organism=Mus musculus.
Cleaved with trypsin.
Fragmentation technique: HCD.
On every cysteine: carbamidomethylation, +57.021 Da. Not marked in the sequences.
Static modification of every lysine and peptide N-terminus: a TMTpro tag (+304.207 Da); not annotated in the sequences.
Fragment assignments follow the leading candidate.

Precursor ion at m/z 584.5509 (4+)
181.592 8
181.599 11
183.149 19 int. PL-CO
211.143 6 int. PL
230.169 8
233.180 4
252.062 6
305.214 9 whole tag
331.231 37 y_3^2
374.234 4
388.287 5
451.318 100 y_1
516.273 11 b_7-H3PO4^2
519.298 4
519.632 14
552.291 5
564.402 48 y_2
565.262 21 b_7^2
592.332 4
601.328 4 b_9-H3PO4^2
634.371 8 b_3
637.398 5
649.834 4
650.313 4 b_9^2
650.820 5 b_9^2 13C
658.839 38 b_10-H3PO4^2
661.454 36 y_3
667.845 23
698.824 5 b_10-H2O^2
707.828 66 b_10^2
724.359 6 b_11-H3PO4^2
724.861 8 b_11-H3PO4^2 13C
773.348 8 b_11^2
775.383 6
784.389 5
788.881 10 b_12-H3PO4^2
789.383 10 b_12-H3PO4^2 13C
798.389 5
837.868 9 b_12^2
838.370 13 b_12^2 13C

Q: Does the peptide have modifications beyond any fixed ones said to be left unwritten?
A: Yes, phosphorylation on S5.

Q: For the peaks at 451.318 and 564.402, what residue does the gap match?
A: A gap of 113.084 fits leucine or isoleucine (L/I), residue mass 113.084.

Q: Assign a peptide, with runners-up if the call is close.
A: TLDRS(+79.97)GDLGDMEPLK (strong); T(+79.97)LDRSGDLGDMEPLK (very weak)
These differ only in where the modification sits.

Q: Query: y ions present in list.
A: y1, y2 and y3.

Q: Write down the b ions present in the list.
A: b3, b7, b9, b10, b11 and b12.

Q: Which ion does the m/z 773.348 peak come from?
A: At m/z 773.348: b_11^2, corresponding to the first 11 residues (TLDRSGDLGDM), charge 2+.

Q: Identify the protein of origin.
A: Catenin delta-1 (Ctnnd1, P30999), residues 916 to 930.